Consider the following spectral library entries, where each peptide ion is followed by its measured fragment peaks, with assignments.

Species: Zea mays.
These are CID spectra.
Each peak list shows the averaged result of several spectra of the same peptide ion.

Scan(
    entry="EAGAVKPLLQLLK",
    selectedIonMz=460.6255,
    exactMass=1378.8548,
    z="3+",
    msms=[(228.169,14.45,"internal VK"),(373.275,11.40,"y(3)"),(408.216,6.79),(424.292,13.72),(452.277,25.15,"internal PLLQ"),(484.313,39.04),(501.331,20.69,"y(4)"),(521.298,17.58),(547.242,8.78),(565.359,15.28,"internal PLLQL"),(566.356,32.30),(580.377,6.07),(581.371,12.02),(590.386,23.49,"y(11)²⁺"),(614.415,26.90,"y(5)"),(635.340,13.44,"b(7)-H2O"),(660.327,14.37),(661.419,6.59),(678.444,10.58,"internal PLLQLL"),(693.453,14.70),(705.418,23.63),(707.336,6.78),(720.430,9.41),(727.498,19.18,"y(6)"),(748.426,25.88,"b(8)-H2O"),(807.396,9.36),(824.548,100.00,"y(7)"),(920.574,7.78),(952.648,10.66,"y(8)")]
)
Confidence in the match: 99%